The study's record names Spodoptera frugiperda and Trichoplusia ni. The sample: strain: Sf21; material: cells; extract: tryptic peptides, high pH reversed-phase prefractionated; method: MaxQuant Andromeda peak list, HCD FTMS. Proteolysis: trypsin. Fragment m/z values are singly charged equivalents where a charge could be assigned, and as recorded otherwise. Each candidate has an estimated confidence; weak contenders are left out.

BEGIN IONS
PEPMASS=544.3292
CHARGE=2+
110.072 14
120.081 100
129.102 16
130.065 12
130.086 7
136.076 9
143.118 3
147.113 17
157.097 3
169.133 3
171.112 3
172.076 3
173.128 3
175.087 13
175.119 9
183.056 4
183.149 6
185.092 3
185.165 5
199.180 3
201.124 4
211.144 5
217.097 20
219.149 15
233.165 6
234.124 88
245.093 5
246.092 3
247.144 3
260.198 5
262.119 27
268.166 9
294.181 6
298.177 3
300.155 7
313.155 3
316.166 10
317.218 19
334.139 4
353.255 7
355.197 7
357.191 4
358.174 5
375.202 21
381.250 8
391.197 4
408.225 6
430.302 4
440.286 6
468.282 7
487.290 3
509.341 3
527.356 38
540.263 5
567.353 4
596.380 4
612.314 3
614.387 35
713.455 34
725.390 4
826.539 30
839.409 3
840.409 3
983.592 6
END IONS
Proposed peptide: NFLVSPLGLK, almost certain
Modifications: none; Precursor error: +0.1 ppm; Explained intensity: 70%; Bonds covered: 8 of 9; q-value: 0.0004; Measured neutral mass: 1086.644 Da; Stretches of unproven order: N1-F2
Peak annotations:
  147.113 y_1
  260.198 y_2
  317.218 y_3
  430.302 y_4
  527.356 y_5
  614.387 y_6
  713.455 y_7
  826.539 y_8
  262.119 b_2
  375.202 b_3
  129.102 y_1-H2O
  130.086 y_1-NH3
  596.380 y_6-H2O
  245.093 b_2-NH3
  357.191 b_3-H2O
  358.174 b_3-NH3
  234.124 a_2
  143.118 internal LG-CO
  157.097 internal SP-CO
  171.112 internal LG
  183.149 internal PL-CO
  185.092 internal SP
  211.144 internal PL
  268.166 internal PLG
  298.177 internal SPL
  355.197 internal SPLG
  381.250 internal PLGL
  120.081 imm F